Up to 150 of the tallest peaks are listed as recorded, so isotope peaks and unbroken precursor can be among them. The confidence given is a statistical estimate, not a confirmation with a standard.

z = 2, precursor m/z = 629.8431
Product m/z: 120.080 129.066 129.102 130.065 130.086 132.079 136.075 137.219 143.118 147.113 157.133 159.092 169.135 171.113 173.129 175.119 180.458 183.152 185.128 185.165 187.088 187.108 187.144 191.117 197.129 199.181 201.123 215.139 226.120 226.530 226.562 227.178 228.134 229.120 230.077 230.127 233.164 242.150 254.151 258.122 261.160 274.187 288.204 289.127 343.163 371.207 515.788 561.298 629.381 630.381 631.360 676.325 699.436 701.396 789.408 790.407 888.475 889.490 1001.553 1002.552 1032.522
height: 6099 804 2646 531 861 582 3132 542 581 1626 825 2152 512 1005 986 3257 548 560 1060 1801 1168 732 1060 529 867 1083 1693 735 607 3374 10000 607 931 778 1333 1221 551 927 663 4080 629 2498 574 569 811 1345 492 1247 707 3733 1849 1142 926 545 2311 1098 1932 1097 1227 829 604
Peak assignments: 175.12 (y1), 274.19 (y2), 561.30 (y5), 676.33 (y6), 789.41 (y7), 888.48 (y8), 1001.55 (y9), 258.12 (b2), 371.21 (b3), 230.13 (a2), 159.09 (immonium W), 790.41 (y7 isotope), 1002.55 (y9 isotope)
Top hit: AWLVIDATDVR
Certainty: 99%
Lower-ranked matches: -
Modifications: none
Chemical formula: C57H91N15O17
Monoisotopic mass: 1257.6717 Da
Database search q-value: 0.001
Precursor neutral mass: 1257.672 Da
Residues the ladder does not order: A1-W2, A7-D9

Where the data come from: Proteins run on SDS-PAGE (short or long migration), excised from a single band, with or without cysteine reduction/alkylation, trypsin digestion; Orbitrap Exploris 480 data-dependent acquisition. Recorded for this sample: material: tomb wall material. The peptides come from proteins digested with trypsin. Recorded on Orbitrap Exploris 480.